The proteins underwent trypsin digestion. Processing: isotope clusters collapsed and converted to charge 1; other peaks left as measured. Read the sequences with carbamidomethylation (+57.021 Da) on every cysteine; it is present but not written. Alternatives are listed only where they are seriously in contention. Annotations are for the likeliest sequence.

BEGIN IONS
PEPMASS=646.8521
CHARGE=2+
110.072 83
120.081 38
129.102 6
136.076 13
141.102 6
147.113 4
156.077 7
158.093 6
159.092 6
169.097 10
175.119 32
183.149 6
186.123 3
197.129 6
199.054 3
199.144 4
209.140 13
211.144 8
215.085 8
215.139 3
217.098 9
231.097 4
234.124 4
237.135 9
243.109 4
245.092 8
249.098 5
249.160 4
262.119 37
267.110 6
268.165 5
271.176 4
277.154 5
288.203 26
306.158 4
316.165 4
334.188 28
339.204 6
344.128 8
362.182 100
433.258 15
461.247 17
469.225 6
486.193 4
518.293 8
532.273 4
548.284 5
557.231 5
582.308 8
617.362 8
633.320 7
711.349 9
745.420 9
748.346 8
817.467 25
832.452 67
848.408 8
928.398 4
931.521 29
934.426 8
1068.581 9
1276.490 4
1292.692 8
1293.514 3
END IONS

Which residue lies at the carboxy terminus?
Arginine [R].

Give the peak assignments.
{"b(3)": 362.182, "H immonium": 110.072, "y(7)": 832.452, "y(1)": 175.119, "y(8)": 931.521, "a(3)": 334.188, "y(2)": 288.203, "b(4)": 461.247, "a(4)": 433.258, "internal HV-CO": 209.140, "internal HV": 237.135, "y(6)": 745.420, "y(9)": 1068.581, "y(5)": 617.362, "y(4)": 518.293, "precursor": 1292.692, "y(1)-NH3": 158.093, "a(2)": 197.129, "b(5)": 548.284, "y(2)-NH3": 271.176, "internal TE": 231.097}

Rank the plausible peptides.
(-17.03)-QIHVSQVTELR - high

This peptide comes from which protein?
Inositol-1-monophosphatase (LOC118264037, A0A2H1WRD3, Spodoptera frugiperda), residues 144 to 154.